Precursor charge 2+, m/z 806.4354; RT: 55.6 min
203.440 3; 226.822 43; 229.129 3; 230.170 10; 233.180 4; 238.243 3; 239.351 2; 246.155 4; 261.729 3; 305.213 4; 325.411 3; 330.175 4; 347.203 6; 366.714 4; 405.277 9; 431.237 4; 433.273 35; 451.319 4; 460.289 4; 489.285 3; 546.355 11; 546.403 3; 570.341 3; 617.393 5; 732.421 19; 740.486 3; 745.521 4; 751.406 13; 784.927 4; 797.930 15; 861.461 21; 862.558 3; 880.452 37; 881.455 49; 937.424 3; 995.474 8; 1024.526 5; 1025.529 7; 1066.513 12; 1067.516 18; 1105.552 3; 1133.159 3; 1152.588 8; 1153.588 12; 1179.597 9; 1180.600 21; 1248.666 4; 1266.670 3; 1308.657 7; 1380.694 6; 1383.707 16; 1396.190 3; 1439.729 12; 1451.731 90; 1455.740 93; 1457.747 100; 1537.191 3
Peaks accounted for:
229.129  y2-NH3+
246.155  y2+
305.213  cleaved tag
330.175  y3-NH3+
347.203  y3+
405.277  a1+
433.273  b1+
460.289  y4+
546.355  b2+
570.341  y5-H2O+
617.393  b3+
732.421  b4+
751.406  y6+
797.930  p-NH3++
861.461  b5+
880.452  y7+
995.474  y8+
1024.526  b6+
1066.513  y9+
1152.588  b7+
1179.597  y10+
Likeliest peptide: (+304.21)-QIADEYQLTAR, near certain, 99%
PTMs: a TMTpro tag on the N-terminus
Formula: C64[13C]7H115N17[15N]2O23
Calculated monoisotopic mass: 1610.8589 Da
Precursor mass error: -1.6 ppm
Share of listed intensity explained: 30%
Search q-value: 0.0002
Protein match: HTH cro/C1-type domain-containing protein (Bd1749, Q6MM90)
Protein's organism: Bdellovibrio bacteriovorus
Residues whose order the peaks leave open: A10-R11

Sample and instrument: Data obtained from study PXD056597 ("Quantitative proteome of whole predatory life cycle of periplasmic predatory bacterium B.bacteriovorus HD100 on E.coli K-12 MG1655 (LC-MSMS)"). The sample derives from Bdellovibrio bacteriovorus HD100. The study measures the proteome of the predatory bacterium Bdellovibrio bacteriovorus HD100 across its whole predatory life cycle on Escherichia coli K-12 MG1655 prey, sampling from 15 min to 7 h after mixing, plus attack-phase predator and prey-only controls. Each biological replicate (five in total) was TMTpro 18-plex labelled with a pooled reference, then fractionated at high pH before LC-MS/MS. The sample: strain: HD100 and K-12 MG1655; material: cell pellet; genotype: wild type; medium: Ca/HEPES buffer. The digesting enzyme was trypsin. Analysis was carried out on Orbitrap Fusion Lumos.